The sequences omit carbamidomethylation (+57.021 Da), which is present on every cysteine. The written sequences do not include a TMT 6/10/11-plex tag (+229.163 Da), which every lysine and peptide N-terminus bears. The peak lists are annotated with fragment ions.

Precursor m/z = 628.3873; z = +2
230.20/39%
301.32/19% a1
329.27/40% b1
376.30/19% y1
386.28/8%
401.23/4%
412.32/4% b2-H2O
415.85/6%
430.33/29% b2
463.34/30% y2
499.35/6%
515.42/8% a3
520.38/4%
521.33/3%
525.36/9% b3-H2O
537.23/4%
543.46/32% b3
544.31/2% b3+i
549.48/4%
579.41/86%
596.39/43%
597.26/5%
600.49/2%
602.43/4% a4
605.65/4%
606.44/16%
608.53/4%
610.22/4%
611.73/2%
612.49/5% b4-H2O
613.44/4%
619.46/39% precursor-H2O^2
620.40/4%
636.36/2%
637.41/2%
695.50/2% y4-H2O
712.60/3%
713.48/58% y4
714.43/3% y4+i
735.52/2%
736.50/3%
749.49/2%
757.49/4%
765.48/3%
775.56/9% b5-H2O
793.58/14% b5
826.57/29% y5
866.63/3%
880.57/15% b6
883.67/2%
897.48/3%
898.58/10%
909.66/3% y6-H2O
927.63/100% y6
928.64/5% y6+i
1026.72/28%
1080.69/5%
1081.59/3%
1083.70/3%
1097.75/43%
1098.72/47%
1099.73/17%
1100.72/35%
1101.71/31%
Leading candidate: VTLSYSK (confidence 0.98)
PTMs: only the fixed ones
Calculated mass: 1254.7589 Da
Precursor mass error: +0.9 ppm
Stretches of unproven order: S4-Y5

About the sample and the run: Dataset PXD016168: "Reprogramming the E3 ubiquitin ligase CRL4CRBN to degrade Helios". Sampled organism(s): Homo sapiens. Experimental condition: run type: fraction series; strain: Jurkat; material: cells; health: T-cell acute lymphoblastic leukemia cell line; time: 4 hours; tmt channels: vehicle (DMSO) x3, ALV1 1 µM, ALV2 1 µM; fraction: 13. The proteins had been digested by trypsin. Acquisition details: instrument Orbitrap Fusion Lumos, fragmentation CID. Expect fragment mass errors of up to 0.5 m/z.